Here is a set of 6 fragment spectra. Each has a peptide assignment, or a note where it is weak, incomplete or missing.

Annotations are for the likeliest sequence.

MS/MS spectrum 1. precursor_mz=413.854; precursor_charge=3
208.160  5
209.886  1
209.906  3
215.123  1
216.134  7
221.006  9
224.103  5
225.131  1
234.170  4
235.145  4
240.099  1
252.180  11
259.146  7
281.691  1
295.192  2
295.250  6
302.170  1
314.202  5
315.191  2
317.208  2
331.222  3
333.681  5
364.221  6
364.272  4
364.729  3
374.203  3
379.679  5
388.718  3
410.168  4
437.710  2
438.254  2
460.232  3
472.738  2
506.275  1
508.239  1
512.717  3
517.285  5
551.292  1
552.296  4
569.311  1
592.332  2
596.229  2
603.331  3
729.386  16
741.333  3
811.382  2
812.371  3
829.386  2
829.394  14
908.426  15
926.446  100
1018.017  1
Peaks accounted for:
y(2)	331.22
y(4)	517.29
y(4)^2	259.15
y(9)^2	512.72
b(2)	216.13
y(7)-H3PO4^2	379.68
y(8)-H3PO4	829.39
y(9)-H3PO4	926.45
Best hit: SKPAGS(+79.97)DGERR (probable)
Chemical formula: C45H79N18O21P
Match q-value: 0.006

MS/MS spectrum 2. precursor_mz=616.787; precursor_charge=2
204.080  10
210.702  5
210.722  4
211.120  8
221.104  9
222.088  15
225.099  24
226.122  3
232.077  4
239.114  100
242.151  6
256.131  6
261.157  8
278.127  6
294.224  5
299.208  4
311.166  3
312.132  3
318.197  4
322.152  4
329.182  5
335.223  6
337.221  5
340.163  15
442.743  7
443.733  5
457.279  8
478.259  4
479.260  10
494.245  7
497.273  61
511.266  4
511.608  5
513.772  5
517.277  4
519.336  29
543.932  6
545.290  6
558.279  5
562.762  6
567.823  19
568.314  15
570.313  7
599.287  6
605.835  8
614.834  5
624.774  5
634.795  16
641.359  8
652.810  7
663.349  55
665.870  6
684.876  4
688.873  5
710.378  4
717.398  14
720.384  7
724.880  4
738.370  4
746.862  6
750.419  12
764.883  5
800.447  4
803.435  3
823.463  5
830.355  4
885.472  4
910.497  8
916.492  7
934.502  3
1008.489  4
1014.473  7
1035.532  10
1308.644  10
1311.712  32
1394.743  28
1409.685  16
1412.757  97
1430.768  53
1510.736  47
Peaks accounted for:
y(2)	261.16
y(4)	457.28
y(6)	641.36
y(9)	1008.49
b(2)	225.10
b(3)	312.13
y(8)-H3PO4	823.46
y(9)-H3PO4	910.50
Best hit: SHSLS(+79.97)PSPVNK (probable)
Chemical formula: C49H82N15O20P
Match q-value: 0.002

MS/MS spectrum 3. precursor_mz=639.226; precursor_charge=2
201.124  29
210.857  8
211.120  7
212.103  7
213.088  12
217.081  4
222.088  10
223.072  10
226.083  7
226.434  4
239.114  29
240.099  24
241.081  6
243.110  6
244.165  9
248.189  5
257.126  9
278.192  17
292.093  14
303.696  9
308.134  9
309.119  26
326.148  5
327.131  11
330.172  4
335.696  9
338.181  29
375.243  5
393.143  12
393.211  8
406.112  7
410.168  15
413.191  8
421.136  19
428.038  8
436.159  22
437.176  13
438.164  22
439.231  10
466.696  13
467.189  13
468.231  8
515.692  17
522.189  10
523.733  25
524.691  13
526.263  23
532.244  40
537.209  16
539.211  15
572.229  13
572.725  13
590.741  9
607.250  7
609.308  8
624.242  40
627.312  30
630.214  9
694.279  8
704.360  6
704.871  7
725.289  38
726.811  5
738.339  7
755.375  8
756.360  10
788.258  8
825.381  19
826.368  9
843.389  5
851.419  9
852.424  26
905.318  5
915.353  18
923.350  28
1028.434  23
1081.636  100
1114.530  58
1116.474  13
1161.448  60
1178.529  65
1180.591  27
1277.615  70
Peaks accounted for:
y(3)	436.16
y(4)	537.21
y(5)	624.24
y(6)	725.29
b(2)	257.13
y(2)-H3PO4	201.12
y(3)-H3PO4	338.18
y(4)-H3PO4	439.23
y(5)-H3PO4	526.26
y(6)-H3PO4	627.31
y(7)-H3PO4	756.36
y(8)-H3PO4	923.35
b(2)-H2O	239.11
b(2)-NH3	240.10
b(3)-H3PO4	326.15
b(3)-H2O	406.11
b(9)-H3PO4^2	524.69
Best hit: QQS(+79.97)ETSTHS(+79.97)I (probable)
Chemical formula: C44H74N14O26P2
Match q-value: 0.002

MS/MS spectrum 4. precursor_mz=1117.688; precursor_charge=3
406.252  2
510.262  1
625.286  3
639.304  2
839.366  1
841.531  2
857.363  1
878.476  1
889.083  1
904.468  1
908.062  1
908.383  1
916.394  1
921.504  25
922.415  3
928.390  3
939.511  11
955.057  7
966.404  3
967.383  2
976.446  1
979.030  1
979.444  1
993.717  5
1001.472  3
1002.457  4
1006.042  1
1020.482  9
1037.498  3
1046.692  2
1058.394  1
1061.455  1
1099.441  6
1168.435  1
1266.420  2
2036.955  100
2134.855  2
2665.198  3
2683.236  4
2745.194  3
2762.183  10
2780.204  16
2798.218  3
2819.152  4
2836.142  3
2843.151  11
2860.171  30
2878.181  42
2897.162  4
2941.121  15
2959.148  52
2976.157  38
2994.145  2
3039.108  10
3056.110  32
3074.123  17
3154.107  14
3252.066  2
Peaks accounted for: nothing assigned
Best hit: none found

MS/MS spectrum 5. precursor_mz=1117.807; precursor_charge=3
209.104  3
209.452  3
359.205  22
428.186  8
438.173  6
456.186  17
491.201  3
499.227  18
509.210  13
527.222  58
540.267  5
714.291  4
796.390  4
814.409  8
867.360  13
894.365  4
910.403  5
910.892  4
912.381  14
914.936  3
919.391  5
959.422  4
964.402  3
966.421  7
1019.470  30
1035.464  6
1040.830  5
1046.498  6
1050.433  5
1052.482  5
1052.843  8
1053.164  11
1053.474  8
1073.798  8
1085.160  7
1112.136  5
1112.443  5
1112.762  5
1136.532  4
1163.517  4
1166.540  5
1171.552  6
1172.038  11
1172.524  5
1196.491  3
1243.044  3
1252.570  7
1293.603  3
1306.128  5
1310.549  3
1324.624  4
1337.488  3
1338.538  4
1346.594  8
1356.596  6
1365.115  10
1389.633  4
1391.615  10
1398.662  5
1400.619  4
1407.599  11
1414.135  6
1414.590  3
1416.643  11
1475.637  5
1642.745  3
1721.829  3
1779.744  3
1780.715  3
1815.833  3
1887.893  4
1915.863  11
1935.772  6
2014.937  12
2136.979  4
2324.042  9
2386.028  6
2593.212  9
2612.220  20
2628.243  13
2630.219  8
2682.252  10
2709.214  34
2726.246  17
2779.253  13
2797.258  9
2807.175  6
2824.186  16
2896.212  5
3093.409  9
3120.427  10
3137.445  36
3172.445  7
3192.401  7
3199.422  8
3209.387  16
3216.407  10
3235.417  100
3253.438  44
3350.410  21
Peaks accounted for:
y(3)	359.21
y(6)	714.29
y(8)	912.38
y(12)	1337.49
y(17)	1935.77
y(21)	2386.03
y(22)^2	1243.04
y(26)	2896.21
b(5)	456.19
b(6)	527.22
b(9)	867.36
b(10)	966.42
b(11)	1053.47
b(12)	1166.54
b(14)	1416.64
b(18)	1915.86
b(19)	2014.94
y(8)-H3PO4	814.41
y(8)-H2O	894.37
y(9)-H3PO4^2	491.20
y(14)-H3PO4	1475.64
y(17)-H3PO4^2	919.39
y(25)-H2O	2807.18
b(5)-H2O	438.17
b(6)-H2O	509.21
b(11)-H2O	1035.46
b(23)-H3PO4^2	1171.55
b(25)-H2O^2	1310.55
a(6)	499.23
precursor-H3PO4^3	1085.16
precursor-NH3^3	1112.14
Best hit: SGSSHAPQDVSLSYPQHHVGNSS(+79.97)PTSTS(+79.97)PSR (likely); else SGSSHAPQDVSLSYPQHHVGNSS(+79.97)PTS(+79.97)TSPSR (unlikely); else SGSSHAPQDVSLSYPQHHVGNS(+79.97)SPTSTS(+79.97)PSR (unlikely); else SGSSHAPQDVSLSYPQHHVGNSS(+79.97)PTST(+79.97)SPSR (unlikely)

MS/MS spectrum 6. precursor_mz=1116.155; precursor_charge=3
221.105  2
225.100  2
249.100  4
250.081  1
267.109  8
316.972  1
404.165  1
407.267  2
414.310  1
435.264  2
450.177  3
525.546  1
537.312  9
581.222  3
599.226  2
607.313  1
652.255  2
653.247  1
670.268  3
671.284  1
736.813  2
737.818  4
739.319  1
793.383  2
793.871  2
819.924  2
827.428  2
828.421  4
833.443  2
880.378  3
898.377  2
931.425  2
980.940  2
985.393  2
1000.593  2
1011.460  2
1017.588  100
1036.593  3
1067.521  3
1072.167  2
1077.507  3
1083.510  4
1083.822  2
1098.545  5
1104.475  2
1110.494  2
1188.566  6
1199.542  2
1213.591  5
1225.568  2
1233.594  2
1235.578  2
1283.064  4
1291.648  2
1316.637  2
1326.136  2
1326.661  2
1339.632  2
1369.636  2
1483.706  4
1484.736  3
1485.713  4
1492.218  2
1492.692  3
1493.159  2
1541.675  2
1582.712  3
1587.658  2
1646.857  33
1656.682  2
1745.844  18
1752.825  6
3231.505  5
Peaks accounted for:
y(11)	1188.57
y(14)	1483.71
b(2)	267.11
b(5)	599.23
b(6)	670.27
b(8)	898.38
b(9)	1011.46
b(11)	1199.54
b(2)-H2O	249.10
b(4)-H2O	450.18
b(5)-H2O	581.22
b(6)-H2O	652.26
precursor-H3PO4^3	1083.51
precursor-NH3^3	1110.49
Best hit: EHSNMAIDLTSST(+79.97)PNGQHASPSHMTSTNSVK (possible); else EHSNMAIDLTSSTPNGQHAS(+79.97)PSHMTSTNSVK (unlikely); else EHSNMAIDLTSS(+79.97)TPNGQHASPSHMTSTNSVK (unlikely)

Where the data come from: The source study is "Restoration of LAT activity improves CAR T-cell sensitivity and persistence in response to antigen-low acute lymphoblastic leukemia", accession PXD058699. Organism of origin: Homo sapiens. Cleaved with trypsin. The instrument used was Q Exactive HF-X. Note that fragments of known charge are reported as if singly charged.